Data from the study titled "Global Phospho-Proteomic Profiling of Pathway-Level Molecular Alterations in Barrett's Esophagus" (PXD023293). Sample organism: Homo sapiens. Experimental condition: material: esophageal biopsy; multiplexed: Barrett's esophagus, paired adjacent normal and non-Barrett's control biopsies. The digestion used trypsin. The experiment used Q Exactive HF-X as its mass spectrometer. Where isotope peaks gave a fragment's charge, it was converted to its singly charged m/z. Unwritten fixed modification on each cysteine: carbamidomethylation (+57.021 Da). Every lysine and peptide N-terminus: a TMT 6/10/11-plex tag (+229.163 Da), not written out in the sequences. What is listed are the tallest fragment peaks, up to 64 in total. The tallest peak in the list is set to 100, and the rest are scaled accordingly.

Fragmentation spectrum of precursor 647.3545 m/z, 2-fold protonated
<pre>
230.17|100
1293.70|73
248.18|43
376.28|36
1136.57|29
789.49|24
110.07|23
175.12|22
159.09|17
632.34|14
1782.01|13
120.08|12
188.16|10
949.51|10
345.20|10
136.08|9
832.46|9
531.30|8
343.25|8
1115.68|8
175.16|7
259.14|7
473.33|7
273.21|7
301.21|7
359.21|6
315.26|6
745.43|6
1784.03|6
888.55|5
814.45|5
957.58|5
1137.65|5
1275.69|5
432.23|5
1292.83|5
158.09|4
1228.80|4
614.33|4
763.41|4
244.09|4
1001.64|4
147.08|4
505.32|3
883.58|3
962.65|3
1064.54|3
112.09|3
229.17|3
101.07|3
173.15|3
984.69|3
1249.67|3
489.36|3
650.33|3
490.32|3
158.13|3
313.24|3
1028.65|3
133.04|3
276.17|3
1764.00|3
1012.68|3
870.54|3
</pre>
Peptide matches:
  DSVTISWTR (99%)
Calculated mass: 1292.6928 Da; Intensity explained: 46%; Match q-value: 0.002; Precursor neutral mass: 1292.694 Da; Cleavage: one end was not made by the enzyme; Stretches of unproven order: none
Peak assignments: {"intact tag": 230.17, "precursor": 1293.70, "y1": 175.12, "imm. W": 159.09, "b4": 632.34, "y8": 949.51, "b1": 345.20, "b6": 832.46, "b3": 531.30, "y2-NH3": 259.14, "b5": 745.43, "b6-H2O": 814.45, "b2": 432.23, "y1-NH3": 158.09, "b4-H2O": 614.33, "y6": 763.41, "imm. R-NH3": 112.09, "y2": 276.17}